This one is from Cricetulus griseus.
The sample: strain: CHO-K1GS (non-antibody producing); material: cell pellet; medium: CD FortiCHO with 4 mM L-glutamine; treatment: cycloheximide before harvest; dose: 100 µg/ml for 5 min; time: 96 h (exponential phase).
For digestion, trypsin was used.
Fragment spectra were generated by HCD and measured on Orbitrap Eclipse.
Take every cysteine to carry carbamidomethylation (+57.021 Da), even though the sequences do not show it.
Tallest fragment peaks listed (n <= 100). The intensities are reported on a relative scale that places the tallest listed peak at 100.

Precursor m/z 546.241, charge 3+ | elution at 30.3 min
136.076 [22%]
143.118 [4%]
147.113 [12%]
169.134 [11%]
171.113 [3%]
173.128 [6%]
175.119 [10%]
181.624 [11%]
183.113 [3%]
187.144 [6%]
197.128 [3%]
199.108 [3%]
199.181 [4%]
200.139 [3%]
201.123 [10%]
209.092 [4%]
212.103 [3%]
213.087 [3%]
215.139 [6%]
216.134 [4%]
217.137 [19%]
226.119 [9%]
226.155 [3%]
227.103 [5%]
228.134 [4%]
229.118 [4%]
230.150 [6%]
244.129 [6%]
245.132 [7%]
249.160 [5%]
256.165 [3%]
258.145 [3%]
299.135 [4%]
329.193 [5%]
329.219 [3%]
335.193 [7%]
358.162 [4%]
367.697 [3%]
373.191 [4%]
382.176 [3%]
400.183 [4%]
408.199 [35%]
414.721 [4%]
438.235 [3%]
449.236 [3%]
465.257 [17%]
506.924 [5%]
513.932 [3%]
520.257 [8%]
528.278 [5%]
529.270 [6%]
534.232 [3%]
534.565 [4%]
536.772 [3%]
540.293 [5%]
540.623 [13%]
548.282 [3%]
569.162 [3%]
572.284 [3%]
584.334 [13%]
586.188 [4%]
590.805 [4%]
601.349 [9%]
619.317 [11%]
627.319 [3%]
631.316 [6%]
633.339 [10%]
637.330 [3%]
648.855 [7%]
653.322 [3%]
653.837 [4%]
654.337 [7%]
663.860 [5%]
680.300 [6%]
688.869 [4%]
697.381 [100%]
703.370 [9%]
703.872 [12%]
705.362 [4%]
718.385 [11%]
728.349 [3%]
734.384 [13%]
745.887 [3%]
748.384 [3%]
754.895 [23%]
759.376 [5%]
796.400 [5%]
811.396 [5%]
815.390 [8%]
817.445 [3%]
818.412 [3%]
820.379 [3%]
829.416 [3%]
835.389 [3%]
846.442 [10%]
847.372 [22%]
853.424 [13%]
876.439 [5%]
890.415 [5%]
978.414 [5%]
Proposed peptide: QHCCPTGYICNVK (0.90)
PTMs: only the fixed ones | Calculated monoisotopic mass: 1635.6956 Da | Intensity explained: 10% | Backbone bonds with an ion: 6 of 12 | From protein: Progranulin (Grn, A0A8C2QF35) | Location: 493-505 | Organism: Cricetulus griseus | Order not shown by the fragments: Q1-C4, P5-T6, C10-V12
Fragment annotation:
136.076	imm. Y
147.113	y1
520.257	y4
569.162	b4-NH3
586.188	b4
633.339	y5
796.400	y6
853.424	y7
Looks chimeric with: MLQVASQASR, charge 2, m/z 545.79; its peaks: y1 175.119, b2 245.132, b3 373.191, y5 548.282, y6 619.317, y7 718.385, y8 846.442